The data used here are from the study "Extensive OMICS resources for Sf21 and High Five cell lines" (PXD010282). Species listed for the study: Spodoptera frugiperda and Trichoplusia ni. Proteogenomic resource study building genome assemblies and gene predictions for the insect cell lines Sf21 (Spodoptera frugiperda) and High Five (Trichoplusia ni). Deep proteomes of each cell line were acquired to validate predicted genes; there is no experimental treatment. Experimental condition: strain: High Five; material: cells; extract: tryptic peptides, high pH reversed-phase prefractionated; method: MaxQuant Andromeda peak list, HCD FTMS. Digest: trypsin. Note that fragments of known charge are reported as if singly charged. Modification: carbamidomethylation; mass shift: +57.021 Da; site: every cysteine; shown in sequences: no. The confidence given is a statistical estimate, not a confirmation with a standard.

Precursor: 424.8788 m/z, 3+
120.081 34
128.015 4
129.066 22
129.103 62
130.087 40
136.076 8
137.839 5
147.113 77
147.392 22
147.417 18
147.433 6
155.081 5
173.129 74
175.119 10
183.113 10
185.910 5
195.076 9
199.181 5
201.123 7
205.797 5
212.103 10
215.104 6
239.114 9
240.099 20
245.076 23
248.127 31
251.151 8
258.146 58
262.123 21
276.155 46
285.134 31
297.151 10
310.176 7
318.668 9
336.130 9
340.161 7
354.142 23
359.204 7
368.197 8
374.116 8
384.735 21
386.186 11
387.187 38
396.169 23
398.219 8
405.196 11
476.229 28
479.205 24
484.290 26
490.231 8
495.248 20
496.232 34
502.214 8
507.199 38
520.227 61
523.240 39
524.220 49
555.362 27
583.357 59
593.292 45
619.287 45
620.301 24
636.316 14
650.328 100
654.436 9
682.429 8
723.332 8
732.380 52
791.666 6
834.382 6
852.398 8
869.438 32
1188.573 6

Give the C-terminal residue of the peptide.
Lysine, written K.

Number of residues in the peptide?
10 amino acid residues.

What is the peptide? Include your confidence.
QQFHLVDEEK
Match probability: 99%

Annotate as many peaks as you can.
120.081	immonium F
129.103	y1-H2O
130.087	y1-NH3
147.113	y1
215.104	VD internal
239.114	b2-H2O
240.099	b2-NH3
245.076	DE internal
251.151	HL internal
258.146	y2-H2O
262.123	b4-H2O^2+
276.155	y2
285.134	FH internal
318.668	b5-H2O^2+
368.197	b6-H2O^2+
386.186	b3-H2O
387.187	y3-H2O
398.219	FHL internal
405.196	y3
490.231	b8-H2O^2+
502.214	y4-H2O
520.227	y4
523.240	b4-H2O
732.380	y6
869.438	y7

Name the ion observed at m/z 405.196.
The identity of the m/z 405.196 peak is y3: the last 3 residues (EEK), charge 1+.

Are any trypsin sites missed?
No missed cleavages.